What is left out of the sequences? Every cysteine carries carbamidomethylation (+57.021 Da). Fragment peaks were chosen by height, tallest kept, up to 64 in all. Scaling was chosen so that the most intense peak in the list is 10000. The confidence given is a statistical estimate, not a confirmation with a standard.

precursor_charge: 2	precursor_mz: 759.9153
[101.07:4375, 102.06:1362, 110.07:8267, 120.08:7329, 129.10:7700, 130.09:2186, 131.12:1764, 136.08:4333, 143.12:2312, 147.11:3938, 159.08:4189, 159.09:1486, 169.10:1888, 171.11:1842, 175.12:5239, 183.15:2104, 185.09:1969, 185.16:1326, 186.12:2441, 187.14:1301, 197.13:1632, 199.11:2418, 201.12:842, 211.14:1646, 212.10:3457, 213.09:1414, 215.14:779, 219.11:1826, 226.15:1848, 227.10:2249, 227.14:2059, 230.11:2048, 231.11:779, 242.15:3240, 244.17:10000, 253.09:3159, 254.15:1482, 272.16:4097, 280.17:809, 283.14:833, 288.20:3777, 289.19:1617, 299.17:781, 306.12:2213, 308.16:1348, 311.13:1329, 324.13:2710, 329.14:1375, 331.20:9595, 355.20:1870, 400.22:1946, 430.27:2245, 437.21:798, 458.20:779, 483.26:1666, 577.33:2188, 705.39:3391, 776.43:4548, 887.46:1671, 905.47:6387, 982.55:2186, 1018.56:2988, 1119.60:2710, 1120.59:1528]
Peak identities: 147.11 -> y1 | 244.17 -> y2 | 331.20 -> y3 | 430.27 -> y4 | 577.33 -> y5 | 705.39 -> y7 | 776.43 -> y8 | 905.47 -> y9 | 1018.56 -> y10 | 1119.60 -> y11 | 159.08 -> b2 | 272.16 -> b3 | 400.22 -> b4 | 129.10 -> y1-H2O | 130.09 -> y1-NH3 | 226.15 -> y2-H2O | 227.14 -> y2-NH3 | 887.46 -> y9-H2O | 254.15 -> b3-H2O | 483.26 -> b5-H2O | 143.12 -> int(GL-CO) | 171.11 -> int(GL) | 185.09 -> int(SP) | 187.14 -> int(TI-CO) | 197.13 -> int(TI-H2O) | 212.10 -> int(QT-H2O) | 215.14 -> int(TI) | 219.11 -> int(AF) | 230.11 -> int(QT) | 242.15 -> int(LQ) | 299.17 -> int(GLQ) | 329.14 -> int(EAGA) | 101.07 -> immonium Q | 102.06 -> immonium E | 120.08 -> immonium F
Proposed peptide: TGLQTIEAGAFVSPK (very high)
Modifications: none; Monoisotopic mass: 1517.8090 Da; Precursor error: +4.7 ppm; Intensity explained: 64%; Bond coverage: 12 of 14; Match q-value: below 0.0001; Source protein: hydroxymethylglutaryl-CoA lyase (NCU05419, Q1K8J0); Neutral mass: 1517.816 Da

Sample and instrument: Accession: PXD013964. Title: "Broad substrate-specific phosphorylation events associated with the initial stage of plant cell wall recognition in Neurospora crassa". Sample: Neurospora crassa. Experimental condition: strain: FGSC 2489; genotype: wild type; medium: Vogel's salts, pre-grown on 2% sucrose; treatment: D-galacturonic acid + L-rhamnose; dose: 1 mM each; time: 2 minute. Proteolytic enzyme: trypsin. Instrument for these spectra: Q Exactive.